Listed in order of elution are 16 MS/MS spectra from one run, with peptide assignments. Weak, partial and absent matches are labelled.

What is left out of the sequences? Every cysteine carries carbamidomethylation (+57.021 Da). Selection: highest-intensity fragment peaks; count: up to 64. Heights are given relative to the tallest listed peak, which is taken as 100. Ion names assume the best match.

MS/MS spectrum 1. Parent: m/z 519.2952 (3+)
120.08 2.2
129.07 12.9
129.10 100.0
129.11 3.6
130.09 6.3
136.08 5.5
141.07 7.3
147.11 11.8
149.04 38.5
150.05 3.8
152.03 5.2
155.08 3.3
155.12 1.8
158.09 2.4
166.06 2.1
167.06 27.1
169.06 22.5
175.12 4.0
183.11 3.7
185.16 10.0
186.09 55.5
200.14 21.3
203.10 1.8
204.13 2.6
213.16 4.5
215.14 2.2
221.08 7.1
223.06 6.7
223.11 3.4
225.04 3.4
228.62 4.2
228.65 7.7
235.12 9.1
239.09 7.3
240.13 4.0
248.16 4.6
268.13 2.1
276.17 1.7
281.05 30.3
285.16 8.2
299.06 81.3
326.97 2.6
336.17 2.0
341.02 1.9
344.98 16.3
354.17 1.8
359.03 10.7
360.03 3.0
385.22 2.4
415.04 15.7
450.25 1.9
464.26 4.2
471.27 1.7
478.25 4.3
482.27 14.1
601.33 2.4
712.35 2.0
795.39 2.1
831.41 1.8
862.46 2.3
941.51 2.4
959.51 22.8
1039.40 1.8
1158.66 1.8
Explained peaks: nothing assigned
Peptide matches: unidentified

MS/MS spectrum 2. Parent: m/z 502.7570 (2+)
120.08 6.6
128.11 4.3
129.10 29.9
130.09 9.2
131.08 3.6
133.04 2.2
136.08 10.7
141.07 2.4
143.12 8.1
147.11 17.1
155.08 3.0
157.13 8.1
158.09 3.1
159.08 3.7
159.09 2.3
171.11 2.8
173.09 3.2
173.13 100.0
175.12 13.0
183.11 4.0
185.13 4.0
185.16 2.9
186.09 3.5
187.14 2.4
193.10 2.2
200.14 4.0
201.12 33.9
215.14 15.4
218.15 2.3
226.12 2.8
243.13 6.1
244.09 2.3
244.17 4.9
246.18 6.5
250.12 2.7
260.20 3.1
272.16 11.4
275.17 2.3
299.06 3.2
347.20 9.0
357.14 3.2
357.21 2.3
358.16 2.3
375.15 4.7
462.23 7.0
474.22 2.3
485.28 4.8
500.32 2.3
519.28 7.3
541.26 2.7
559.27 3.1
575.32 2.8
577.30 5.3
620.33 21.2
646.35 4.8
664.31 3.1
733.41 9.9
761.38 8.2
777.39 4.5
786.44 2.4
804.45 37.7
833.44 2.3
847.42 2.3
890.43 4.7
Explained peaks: nothing assigned
Peptide matches: unknown

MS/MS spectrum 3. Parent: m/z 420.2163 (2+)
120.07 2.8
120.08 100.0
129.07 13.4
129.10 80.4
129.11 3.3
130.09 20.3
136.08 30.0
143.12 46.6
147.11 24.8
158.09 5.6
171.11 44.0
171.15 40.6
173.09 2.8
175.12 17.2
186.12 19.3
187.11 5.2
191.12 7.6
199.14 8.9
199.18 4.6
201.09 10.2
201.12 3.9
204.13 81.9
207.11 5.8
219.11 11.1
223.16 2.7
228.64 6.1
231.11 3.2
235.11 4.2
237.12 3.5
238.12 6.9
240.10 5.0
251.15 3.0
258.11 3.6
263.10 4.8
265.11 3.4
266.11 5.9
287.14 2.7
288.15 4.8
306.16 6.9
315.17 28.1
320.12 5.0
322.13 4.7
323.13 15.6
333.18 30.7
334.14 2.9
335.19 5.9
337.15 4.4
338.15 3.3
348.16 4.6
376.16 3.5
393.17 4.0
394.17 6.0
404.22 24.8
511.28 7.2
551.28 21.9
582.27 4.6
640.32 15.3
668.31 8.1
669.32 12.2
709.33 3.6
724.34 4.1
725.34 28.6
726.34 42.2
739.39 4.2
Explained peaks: nothing assigned
Peptide matches: unassigned

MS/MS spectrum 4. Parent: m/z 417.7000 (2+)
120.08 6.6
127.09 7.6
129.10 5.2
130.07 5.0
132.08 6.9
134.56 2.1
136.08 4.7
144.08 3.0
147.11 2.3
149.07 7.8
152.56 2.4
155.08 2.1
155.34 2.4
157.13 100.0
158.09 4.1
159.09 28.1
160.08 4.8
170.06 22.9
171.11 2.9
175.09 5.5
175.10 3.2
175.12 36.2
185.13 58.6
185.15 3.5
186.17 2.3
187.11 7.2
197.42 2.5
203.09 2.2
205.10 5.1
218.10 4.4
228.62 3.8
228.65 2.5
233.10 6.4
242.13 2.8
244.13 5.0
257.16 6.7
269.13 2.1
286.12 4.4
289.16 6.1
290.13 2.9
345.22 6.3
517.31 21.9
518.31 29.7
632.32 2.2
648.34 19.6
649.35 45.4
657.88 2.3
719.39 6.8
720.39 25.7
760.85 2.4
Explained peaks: nothing assigned
Peptide matches: no confident match

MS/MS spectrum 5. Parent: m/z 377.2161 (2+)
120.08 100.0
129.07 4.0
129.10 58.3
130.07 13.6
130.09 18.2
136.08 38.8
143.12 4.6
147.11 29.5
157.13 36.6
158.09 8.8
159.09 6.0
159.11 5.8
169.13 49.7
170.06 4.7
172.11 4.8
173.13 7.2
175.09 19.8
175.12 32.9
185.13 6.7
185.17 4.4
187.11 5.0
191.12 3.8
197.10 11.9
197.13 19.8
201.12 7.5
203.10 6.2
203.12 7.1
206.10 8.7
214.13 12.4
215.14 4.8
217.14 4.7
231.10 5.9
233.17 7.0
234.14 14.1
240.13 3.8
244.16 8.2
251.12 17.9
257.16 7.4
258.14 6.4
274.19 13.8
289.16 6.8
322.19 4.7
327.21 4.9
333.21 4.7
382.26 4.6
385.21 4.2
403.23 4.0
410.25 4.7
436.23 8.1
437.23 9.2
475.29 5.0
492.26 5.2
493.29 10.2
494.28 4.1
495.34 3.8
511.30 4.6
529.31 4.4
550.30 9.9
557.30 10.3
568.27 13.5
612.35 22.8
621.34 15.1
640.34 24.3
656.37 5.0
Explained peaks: 175.12 is y1 +R, 640.34 is y6, 201.12 is b2 +LS, 385.21 is b4 +PS, 158.09 is y1-NH3, 173.13 is a2
Peptide matches: {"LSPSPPR": "toss-up", "LEIGHGK": "long shot"}
The evidence is split between these peptides.

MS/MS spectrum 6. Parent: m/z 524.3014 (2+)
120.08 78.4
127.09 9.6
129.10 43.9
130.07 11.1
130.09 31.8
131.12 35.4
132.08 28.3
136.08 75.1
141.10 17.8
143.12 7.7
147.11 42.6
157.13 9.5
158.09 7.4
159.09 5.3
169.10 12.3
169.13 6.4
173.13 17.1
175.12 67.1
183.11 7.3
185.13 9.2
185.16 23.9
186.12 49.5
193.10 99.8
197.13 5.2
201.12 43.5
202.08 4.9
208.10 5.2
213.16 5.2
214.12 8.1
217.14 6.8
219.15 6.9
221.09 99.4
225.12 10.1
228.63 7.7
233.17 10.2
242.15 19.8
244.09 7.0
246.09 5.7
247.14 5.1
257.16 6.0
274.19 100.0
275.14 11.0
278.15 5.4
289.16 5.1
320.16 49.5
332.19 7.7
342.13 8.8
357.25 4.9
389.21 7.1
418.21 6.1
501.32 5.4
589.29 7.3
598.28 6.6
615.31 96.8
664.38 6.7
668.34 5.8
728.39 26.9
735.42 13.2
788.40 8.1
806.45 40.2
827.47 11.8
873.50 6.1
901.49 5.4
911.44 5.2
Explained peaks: 175.12 is y1 +R, 274.19 is y2 +V, 501.32 is y4 +NL, 664.38 is y5 +Y, 735.42 is y6 +A, 806.45 is y7 +A, 242.15 is b2 +LQ, 158.09 is y1-NH3, 257.16 is y2-NH3, 225.12 is b2-NH3, 136.08 is imm. Y
Peptide matches: {"LQAAYNLVR": "very likely"}
Probable co-eluting peptide: GYVIPEDVR, 2+, precursor 524.28. Ions: 221.09 is b2, 320.16 is b3, 389.21 is y3, 615.31 is y5, 728.39 is y6, 827.47 is y7

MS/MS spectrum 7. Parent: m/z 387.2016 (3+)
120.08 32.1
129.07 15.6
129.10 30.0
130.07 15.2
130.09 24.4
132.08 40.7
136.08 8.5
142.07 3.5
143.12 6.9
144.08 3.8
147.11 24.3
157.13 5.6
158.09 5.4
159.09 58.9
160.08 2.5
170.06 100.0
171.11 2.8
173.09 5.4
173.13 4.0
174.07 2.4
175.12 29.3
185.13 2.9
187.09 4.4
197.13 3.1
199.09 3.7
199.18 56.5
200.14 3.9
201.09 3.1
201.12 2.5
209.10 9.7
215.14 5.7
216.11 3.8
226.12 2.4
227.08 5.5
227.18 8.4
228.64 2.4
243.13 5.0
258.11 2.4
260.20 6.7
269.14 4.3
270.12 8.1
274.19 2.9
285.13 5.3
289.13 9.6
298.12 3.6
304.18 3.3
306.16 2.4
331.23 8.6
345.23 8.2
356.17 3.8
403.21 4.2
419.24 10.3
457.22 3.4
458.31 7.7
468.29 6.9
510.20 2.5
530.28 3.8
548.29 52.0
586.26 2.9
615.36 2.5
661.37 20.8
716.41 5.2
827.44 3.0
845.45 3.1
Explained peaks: nothing assigned
Peptide matches: not identified

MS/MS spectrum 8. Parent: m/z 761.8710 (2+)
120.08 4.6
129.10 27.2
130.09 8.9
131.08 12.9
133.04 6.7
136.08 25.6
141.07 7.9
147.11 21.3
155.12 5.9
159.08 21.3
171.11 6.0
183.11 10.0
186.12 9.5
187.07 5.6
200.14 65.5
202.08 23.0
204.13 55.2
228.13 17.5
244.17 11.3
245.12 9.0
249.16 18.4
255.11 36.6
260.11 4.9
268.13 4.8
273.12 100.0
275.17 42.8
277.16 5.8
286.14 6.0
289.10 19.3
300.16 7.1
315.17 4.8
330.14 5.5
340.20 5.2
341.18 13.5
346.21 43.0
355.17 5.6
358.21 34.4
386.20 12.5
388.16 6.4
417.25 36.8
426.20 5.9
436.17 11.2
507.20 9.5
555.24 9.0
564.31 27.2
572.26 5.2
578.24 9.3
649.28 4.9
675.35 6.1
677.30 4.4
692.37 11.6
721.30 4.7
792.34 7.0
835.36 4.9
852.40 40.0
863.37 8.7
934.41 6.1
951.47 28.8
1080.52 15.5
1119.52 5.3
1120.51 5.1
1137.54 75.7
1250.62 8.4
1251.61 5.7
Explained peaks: nothing assigned
Peptide matches: unknown

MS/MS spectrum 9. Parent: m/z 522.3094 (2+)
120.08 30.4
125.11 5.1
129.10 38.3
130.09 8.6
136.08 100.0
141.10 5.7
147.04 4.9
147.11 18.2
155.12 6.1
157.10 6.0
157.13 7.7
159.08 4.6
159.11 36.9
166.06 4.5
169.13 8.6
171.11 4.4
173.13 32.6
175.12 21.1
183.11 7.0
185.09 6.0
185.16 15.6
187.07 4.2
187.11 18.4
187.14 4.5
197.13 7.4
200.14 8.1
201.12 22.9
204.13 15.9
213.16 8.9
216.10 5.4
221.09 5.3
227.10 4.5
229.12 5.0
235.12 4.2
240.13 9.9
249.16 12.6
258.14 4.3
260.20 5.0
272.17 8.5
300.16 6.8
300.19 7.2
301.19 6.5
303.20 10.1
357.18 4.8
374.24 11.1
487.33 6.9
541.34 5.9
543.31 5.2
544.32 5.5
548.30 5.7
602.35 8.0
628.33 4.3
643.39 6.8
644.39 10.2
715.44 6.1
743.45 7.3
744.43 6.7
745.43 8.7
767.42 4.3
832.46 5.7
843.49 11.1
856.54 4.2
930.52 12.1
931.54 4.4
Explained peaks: 147.11 is y1 +K, 374.24 is y3 +LN, 602.35 is y5 +EV, 715.44 is y6 +L, 843.49 is y7 +Q, 930.52 is y8 +S, 201.12 is b2 +IS, 129.10 is y1-H2O, 130.09 is y1-NH3, 183.11 is b2-H2O, 173.13 is a2
Peptide matches: {"ISQLEVLNK": "very likely"}

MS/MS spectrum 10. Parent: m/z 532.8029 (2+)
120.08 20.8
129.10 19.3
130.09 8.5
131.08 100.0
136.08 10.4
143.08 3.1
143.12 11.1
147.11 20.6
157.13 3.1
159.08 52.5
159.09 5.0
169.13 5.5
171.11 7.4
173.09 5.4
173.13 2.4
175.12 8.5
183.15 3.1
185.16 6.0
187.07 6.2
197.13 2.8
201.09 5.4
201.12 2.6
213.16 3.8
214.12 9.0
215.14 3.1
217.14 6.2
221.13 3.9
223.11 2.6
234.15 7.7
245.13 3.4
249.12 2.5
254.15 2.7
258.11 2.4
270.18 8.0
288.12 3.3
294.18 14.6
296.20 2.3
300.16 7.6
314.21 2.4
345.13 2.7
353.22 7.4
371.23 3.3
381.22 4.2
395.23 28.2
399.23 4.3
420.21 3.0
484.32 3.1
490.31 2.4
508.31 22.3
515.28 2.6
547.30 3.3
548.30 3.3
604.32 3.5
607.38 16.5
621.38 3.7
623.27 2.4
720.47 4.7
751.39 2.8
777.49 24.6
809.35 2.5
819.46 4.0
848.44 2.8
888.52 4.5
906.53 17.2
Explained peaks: nothing assigned
Peptide matches: unknown

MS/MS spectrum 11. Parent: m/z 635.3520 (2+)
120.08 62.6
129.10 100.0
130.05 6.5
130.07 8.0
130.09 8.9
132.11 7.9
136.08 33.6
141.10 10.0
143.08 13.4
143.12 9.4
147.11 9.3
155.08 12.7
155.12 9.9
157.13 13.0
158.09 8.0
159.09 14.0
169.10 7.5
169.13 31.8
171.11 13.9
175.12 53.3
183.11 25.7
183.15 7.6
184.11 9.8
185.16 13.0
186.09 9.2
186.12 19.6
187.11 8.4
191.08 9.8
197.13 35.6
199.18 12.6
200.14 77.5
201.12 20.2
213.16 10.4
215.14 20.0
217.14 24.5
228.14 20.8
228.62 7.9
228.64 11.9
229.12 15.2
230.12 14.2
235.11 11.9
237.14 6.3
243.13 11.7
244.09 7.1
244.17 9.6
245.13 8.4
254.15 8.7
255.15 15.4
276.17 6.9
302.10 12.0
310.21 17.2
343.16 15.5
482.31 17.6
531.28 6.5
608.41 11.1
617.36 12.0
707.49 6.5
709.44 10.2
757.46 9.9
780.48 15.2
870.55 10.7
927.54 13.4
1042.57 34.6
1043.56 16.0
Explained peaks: 175.12 is y1 +R, 482.31 is y4 +PLP, 709.44 is y6 +NL, 780.48 is y7 +A, 927.54 is y8 +F, 1042.57 is y9 +D, 228.14 is b2 +NI, 343.16 is b3 +D, 158.09 is y1-NH3, 255.15 is y2-NH3, 200.14 is a2, 120.08 is imm. F
Peptide matches: {"NIDFANLPLPR": "very likely"}

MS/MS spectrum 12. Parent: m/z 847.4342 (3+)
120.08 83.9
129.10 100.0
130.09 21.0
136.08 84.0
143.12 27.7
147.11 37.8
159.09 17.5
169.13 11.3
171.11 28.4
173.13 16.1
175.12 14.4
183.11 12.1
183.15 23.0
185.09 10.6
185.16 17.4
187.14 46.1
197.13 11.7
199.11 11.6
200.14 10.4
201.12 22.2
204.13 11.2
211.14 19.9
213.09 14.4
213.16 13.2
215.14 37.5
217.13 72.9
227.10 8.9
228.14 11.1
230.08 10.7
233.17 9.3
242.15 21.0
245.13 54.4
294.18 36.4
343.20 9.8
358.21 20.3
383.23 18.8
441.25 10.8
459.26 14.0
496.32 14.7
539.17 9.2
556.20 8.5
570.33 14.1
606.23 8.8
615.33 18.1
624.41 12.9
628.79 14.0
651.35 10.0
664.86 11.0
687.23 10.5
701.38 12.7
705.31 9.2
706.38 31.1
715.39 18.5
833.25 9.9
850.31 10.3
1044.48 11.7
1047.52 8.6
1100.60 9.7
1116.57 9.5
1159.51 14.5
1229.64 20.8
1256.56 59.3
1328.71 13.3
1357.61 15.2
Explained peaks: nothing assigned
Peptide matches: no peptide assigned
A peptide near this m/z would explain some peaks: LPTALKPESYEVTLQPFLTPDDNNMYIFK, 4+, precursor 846.93. Ions: 147.11 is y1, 211.14 is b2, 294.18 is y2, 383.23 is b4, 570.33 is y4, 1044.48 is y8, 1100.60 is b10, 1159.51 is y9, 1229.64 is b11, 1256.56 is y10, 1328.71 is b12, 1357.61 is y11

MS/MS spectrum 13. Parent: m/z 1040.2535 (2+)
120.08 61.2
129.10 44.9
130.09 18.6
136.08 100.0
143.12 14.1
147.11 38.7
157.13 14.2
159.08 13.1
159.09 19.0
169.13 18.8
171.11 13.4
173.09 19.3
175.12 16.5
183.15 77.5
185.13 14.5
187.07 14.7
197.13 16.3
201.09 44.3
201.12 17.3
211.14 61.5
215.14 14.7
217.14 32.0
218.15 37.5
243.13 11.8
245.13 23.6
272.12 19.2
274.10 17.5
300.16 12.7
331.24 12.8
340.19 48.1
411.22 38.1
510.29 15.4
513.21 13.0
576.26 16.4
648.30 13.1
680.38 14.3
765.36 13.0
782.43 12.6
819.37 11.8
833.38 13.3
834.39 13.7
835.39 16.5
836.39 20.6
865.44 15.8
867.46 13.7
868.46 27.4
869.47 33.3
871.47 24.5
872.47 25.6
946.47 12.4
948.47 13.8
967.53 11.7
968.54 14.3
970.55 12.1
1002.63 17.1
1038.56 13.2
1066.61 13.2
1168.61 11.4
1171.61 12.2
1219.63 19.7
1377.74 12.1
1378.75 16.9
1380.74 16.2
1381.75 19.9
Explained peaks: nothing assigned
Peptide matches: not identified

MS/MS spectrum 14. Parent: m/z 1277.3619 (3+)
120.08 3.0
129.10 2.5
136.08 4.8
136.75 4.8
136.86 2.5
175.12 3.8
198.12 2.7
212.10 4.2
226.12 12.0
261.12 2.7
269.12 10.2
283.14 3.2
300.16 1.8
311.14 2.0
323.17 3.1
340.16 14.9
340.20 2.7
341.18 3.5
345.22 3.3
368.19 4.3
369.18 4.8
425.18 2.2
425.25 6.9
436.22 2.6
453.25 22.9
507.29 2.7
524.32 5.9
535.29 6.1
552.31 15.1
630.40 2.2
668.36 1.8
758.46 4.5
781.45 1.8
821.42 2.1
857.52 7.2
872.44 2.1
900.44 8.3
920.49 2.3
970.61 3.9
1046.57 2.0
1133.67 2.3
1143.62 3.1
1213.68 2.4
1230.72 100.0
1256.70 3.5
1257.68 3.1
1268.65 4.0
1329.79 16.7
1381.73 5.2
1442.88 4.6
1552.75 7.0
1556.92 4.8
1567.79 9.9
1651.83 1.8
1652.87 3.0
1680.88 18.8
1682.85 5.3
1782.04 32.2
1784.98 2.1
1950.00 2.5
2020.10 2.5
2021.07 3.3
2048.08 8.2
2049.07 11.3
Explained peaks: nothing assigned
Peptide matches: unknown

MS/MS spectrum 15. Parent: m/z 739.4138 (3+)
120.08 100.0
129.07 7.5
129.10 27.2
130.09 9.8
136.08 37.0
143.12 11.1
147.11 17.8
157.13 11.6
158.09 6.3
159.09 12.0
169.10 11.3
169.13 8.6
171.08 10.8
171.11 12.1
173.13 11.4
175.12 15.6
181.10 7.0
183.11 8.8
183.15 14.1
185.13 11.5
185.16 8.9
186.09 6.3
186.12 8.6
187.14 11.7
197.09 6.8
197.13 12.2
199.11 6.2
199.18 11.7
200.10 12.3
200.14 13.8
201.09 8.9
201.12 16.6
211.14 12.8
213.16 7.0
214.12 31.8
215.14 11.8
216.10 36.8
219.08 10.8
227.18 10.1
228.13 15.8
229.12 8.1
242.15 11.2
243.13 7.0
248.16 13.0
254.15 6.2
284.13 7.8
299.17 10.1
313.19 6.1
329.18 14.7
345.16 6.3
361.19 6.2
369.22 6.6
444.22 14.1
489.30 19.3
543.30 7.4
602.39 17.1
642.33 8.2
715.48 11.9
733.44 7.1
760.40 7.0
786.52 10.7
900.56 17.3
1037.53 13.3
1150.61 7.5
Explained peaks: nothing assigned
Peptide matches: no reliable match

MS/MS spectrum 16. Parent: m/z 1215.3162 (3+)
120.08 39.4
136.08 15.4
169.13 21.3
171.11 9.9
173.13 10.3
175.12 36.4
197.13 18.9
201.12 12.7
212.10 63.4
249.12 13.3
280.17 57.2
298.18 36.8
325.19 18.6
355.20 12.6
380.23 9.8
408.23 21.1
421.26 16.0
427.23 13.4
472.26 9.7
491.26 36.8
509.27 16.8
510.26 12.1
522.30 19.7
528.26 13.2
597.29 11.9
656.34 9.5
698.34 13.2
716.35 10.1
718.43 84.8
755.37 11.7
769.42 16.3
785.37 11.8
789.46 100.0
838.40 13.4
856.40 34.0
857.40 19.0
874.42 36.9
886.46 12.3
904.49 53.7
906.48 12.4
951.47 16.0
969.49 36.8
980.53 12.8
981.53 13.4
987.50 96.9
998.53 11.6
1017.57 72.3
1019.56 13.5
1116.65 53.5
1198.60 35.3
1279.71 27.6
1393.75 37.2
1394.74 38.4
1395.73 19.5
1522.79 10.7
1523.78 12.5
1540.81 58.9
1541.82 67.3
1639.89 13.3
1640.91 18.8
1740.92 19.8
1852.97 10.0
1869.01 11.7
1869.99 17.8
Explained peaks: nothing assigned
Peptide matches: not identified

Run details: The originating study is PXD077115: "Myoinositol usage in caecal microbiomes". The sample was obtained from Gallus gallus. The study asks how gut bacteria of laying hens use myo-inositol, using anaerobic enrichment cultures from ileal and caecal digesta of three hens grown in minimal medium without myo-inositol, with unlabelled myo-inositol or with 13C-labelled myo-inositol. Cultures were sampled over a 36 h time course for metaproteomics with protein stable-isotope probing and 13C-NMR metabolomics. Digestion was done with trypsin. MS instrument: Q Exactive HF | fragmentation: HCD.